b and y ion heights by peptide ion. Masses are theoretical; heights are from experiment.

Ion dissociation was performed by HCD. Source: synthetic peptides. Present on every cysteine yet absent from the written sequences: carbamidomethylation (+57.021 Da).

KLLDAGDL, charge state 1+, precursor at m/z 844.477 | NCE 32
713.383 : 100 b7
470.297 : 85 b4
355.270 : 75 b3
541.334 : 63 b5
603.298 : 33 y6
598.356 : 28 b6
242.186 : 17 b2
375.187 : 16 y4
490.214 : 13 y5
247.129 : 12 y2
716.383 : 10 y7
132.102 : 6 y1
304.150 : 6 y3

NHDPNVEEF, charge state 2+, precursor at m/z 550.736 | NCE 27
166.086 : 100 y1
806.343 : 97 b7
677.300 : 86 b6
935.385 : 60 b8
578.232 : 55 b5
367.136 : 38 b3
252.109 : 17 b2
339.154 : 15 b6++
295.129 : 13 y2
403.675 : 13 b7++
424.171 : 7 y3
289.620 : 5 b5++
464.189 : 2 b4

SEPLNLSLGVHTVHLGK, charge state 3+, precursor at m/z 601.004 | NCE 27
792.965 : 100 y15++
687.896 : 47 y13++
217.082 : 25 b2
744.438 : 17 y14++
574.333 : 11 y11++
630.875 : 9 y12++
791.452 : 6 y7
947.542 : 6 y9
1147.658 : 6 y11
204.134 : 4 y2
317.218 : 4 y3
396.230 : 4 y7++
454.277 : 4 y4
654.393 : 4 y6
1060.626 : 4 y10
474.275 : 2 y9++
530.817 : 2 y10++
890.521 : 2 y8

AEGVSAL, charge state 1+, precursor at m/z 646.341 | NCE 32
258.108 : 100 b3
201.087 : 45 b2
357.177 : 18 b4
290.171 : 13 y3
444.209 : 8 b5
515.246 : 8 b6
203.139 : 7 y2
132.102 : 6 y1
389.239 : 2 y4

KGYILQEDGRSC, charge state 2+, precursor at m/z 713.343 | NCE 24
479.203 : 100 y4
964.415 : 70 y8
851.331 : 56 y7
462.271 : 55 b4
947.483 : 49 b8
723.273 : 45 y6
575.355 : 43 b5
1297.584 : 42 y11
624.323 : 30 b11++
594.230 : 26 y5
349.187 : 23 b3
580.807 : 23 b10++
1077.499 : 19 y9
703.414 : 18 b6
266.081 : 11 y2
1240.563 : 11 y10
179.048 : 10 y1
186.124 : 9 b2
832.456 : 9 b7
649.296 : 5 y11++
620.785 : 4 y10++
422.182 : 3 y3
482.711 : 3 y8++
1004.505 : 3 b9

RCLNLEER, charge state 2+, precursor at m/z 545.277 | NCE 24
175.119 : 100 y1
915.435 : 88 b7
786.393 : 86 b6
304.162 : 76 y2
933.446 : 25 y7
657.350 : 13 b5
544.266 : 12 b4
430.223 : 5 b3
546.288 : 5 y4
660.331 : 5 y5
773.415 : 4 y6
317.139 : 3 b2

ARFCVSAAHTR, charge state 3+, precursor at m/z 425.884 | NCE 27
642.332 : 100 y6
535.245 : 86 b4
555.300 : 85 y5
484.263 : 84 y4
413.226 : 70 y3
634.313 : 38 b5
207.116 : 36 y3++
792.382 : 33 b7
242.635 : 29 y4++
276.167 : 28 y2
721.345 : 27 b6
361.176 : 26 b6++
321.670 : 24 y6++
863.419 : 19 b8
268.126 : 17 b4++
278.154 : 16 y5++
175.119 : 15 y1
375.214 : 8 b3
228.146 : 6 b2
741.400 : 6 y7
317.660 : 5 b5++
396.695 : 3 b7++
451.219 : 2 y8++
524.753 : 1 y9++

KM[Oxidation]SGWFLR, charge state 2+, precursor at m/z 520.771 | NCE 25
765.404 : 100 y6
912.440 : 91 y7
175.119 : 19 y1
678.372 : 18 y5
276.138 : 15 b2
456.723 : 12 y7++
435.271 : 11 y3
866.423 : 9 b7
621.351 : 5 y4
288.203 : 3 y2
753.339 : 3 b6
606.270 : 2 b5
363.170 : 1 b3

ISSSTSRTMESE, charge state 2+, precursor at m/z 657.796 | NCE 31
1114.468 : 100 y10
1201.500 : 83 y11
235.092 : 56 y2
201.123 : 48 b2
1080.499 : 38 b10
1027.436 : 32 y9
148.060 : 30 y1
839.356 : 25 y7
940.404 : 24 y8
951.456 : 17 b9
719.368 : 7 b7
820.416 : 7 b8
1167.531 : 6 b11
752.324 : 4 y6

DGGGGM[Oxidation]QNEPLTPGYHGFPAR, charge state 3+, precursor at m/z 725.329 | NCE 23
656.844 : 100 y12++
501.251 : 97 y9++
551.775 : 31 y10++
721.365 : 26 y13++
778.386 : 26 y14++
862.300 : 22 b9
1001.495 : 20 y9
842.416 : 19 y15++
491.155 : 8 b6
619.214 : 8 b7
547.299 : 6 y5
733.257 : 6 b8
1173.484 : 6 b12
684.358 : 5 y6
915.933 : 5 y16++
175.119 : 4 y1
342.682 : 4 y6++
972.955 : 3 y18++
1072.436 : 3 b11
230.077 : 2 b3
287.099 : 2 b4
343.209 : 2 y3
344.120 : 2 b5
452.725 : 2 y8++
608.317 : 2 y11++
814.344 : 2 b16++
1102.543 : 2 y10
904.442 : 1 y8

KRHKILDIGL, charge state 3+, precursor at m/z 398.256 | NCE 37
132.102 : 100 y1
189.123 : 44 y2
332.224 : 22 b5++
388.766 : 21 b6++
446.280 : 21 b7++
550.357 : 20 b4
422.262 : 18 b3
663.441 : 16 b5
275.682 : 13 b4++
285.203 : 13 b2
891.552 : 10 b7
776.525 : 7 b6
211.635 : 2 b3++
502.822 : 2 b8++
531.333 : 2 b9++
386.252 : 1 y7++

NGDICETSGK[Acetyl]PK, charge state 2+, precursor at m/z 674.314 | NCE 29
948.445 : 100 y8
287.099 : 66 b3
172.072 : 46 b2
788.415 : 38 y7
244.166 : 35 y2
659.372 : 30 y6
1061.530 : 27 y9
558.325 : 18 y5
400.183 : 12 b4
471.293 : 12 y4
474.726 : 10 y8++
1176.557 : 7 y10
147.113 : 5 y1
414.271 : 4 y3
531.268 : 4 y9++
560.213 : 4 b5
689.256 : 2 b6

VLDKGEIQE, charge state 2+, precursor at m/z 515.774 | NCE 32
642.346 : 100 b6
148.060 : 80 y1
755.430 : 80 b7
818.389 : 73 y7
213.160 : 39 b2
931.473 : 30 y8
276.119 : 19 y2
703.362 : 13 y6
328.187 : 9 b3
883.488 : 9 b8
513.303 : 8 b5
321.676 : 4 b6++
378.219 : 4 b7++